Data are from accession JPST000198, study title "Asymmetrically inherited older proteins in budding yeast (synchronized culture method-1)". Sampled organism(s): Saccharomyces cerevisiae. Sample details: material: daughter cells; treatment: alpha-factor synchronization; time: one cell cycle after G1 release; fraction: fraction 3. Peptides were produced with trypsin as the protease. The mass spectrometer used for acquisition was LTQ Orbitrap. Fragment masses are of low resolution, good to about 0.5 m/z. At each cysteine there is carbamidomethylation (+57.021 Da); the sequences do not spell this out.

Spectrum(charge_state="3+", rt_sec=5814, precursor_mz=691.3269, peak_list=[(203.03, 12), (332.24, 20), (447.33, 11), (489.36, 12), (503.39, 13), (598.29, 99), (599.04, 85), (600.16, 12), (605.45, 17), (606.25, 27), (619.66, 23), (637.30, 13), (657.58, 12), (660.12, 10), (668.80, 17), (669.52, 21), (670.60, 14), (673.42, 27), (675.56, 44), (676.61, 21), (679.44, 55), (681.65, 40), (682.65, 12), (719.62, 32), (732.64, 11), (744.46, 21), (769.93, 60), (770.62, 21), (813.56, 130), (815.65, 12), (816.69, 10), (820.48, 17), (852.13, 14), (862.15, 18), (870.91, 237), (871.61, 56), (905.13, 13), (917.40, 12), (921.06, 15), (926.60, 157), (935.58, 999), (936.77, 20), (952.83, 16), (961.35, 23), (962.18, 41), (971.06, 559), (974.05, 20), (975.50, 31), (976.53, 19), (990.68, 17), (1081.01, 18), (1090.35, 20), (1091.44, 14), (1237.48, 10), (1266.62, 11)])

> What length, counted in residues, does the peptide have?
The peptide has 18 residues.

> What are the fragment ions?
y10 2+	619.66
y12 2+ +TV	719.62
y13 2+ +T	769.93
y14 2+ +S	813.56
y15 2+ +D	870.91
y16 2+ +E	935.58
y17 2+ +A	971.06
y8-NH3	975.50
y16-H2O 2+	926.60
y17-H2O 2+	962.18
y8-NH3 13C	976.53

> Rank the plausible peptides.
MAEDSTTVMNFLNDLKDK (very strong, 99%)

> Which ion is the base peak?
At m/z 935.58 the ion is y16 2+, which denotes the last 16 residues (EDSTTVMNFLNDLKDK), charge 2+.

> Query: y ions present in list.
y10, y12, y13, y14, y15, y16 and y17.

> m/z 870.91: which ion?
For m/z 870.91, the assignment is y15 2+: the last 15 residues (DSTTVMNFLNDLKDK), charge 2+.

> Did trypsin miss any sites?
Missed cleavage count: 1; located after K16.